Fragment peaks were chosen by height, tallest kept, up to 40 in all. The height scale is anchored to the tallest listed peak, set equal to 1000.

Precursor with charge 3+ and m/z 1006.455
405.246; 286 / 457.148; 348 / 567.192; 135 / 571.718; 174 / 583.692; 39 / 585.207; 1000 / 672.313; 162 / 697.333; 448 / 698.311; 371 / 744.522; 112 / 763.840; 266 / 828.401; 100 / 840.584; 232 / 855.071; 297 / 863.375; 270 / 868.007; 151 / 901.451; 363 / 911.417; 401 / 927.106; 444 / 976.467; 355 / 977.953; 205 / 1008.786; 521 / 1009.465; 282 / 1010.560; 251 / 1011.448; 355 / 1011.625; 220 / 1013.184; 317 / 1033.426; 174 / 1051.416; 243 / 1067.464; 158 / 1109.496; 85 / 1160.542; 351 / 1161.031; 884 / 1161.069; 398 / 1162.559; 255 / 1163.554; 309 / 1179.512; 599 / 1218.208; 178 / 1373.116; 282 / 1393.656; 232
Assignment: [Gln->pyro-Glu]-QEESQIPGKEEEASVTILDSSEEDKEK, possible
What each peak is: 1179.512 [y10]; 1393.656 [y12]; 697.333 [y12²⁺]; 1160.542 [y21²⁺]; 457.148 [b4]; 585.207 [b5]; 1109.496 [b10]; 863.375 [b16²⁺]; 976.467 [b18²⁺]; 567.192 [b5-H2O]; 911.417 [b17-NH3²⁺]

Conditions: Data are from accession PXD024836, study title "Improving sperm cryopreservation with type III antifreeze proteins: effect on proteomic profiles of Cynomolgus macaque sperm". Sample details: organism: Macaca fascicularis; material: sperm. Protein cleavage by trypsin. Tandem mass spectra were obtained on timsTOF Pro.